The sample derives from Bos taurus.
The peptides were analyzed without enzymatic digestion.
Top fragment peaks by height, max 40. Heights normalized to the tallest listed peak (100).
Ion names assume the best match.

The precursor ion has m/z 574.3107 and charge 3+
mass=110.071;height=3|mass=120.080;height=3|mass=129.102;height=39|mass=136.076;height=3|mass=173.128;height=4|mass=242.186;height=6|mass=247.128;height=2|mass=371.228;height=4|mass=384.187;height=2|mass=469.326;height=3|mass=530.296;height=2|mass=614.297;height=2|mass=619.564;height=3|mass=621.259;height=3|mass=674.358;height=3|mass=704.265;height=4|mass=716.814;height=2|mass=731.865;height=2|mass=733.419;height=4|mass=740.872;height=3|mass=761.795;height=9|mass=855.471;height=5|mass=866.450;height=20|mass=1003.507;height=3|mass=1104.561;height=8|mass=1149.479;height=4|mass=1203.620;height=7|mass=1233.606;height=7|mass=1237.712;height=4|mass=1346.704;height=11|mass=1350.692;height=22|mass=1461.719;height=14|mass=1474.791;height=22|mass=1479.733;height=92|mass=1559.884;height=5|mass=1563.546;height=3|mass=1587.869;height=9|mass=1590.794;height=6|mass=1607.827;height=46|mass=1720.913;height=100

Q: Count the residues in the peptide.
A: It contains 14 residues.

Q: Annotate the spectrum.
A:
* 247.128 = y2 +LD
* 384.187 = y3 +H
* 866.450 = y7
* 1003.507 = y8 +H
* 1104.561 = y9 +T
* 1203.620 = y10 +V
* 1350.692 = y11 +F
* 1479.733 = y12 +E
* 1607.827 = y13 +K
* 242.186 = b2 +LK
* 371.228 = b3 +E
* 855.471 = b7
* 1474.791 = b12
* 1587.869 = b13 +L
* 1461.719 = y12-H2O
* 1590.794 = y13-NH3
* 1559.884 = a13
* 1720.913 = prec
* 110.071 = imm(H)
* 120.080 = imm(F)

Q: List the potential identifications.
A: LKEFVTHPKWAHLD
Posterior probability: 0.99